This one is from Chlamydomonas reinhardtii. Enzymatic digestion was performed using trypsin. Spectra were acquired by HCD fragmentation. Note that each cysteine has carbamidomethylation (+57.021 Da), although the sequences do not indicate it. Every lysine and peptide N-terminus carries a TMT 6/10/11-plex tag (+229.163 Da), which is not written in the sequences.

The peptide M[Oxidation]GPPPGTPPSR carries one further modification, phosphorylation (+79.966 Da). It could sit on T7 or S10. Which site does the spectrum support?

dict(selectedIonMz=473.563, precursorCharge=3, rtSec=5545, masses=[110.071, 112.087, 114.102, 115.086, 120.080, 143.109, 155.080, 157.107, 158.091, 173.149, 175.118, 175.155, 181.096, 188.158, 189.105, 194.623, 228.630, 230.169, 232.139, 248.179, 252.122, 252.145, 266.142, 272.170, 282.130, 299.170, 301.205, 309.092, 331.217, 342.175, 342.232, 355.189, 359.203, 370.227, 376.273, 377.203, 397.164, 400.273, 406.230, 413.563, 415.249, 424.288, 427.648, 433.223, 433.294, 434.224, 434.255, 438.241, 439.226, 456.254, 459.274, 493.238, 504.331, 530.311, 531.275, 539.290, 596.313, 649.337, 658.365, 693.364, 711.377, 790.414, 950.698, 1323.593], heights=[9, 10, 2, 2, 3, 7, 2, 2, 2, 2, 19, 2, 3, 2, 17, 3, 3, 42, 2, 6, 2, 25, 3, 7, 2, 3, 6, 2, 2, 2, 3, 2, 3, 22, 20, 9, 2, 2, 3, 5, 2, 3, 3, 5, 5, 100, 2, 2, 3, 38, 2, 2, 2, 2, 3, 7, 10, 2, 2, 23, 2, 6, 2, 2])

The modification is located at T7, i.e. M[Oxidation]GPPPGT[Phospho]PPSR. When tested against y4++ at 228.630, y3+ at 359.203 and y4+ at 456.254, the placement at T7 holds and the placement at S10 does not.

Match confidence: 0.99
Interpreted peaks: 112.087 immonium R-NH3 | 155.080 internal GP | 157.107 y1-H2O+ | 158.091 y1-NH3+ | 175.118 y1+ | 228.630 y4++ | 230.169 intact tag | 342.175 y3-NH3+ | 359.203 y3+ | 370.227 b2-CH4SO+ | 377.203 b1+ | 406.230 a2+ | 434.224 b2+ | 438.241 y4-H2O+ | 439.226 y4-NH3+ | 456.254 y4+ | 531.275 b3+ | 539.290 y5-H3PO4+ | 596.313 y6-H3PO4+ | 693.364 y7-H3PO4+ | 790.414 y8-H3PO4+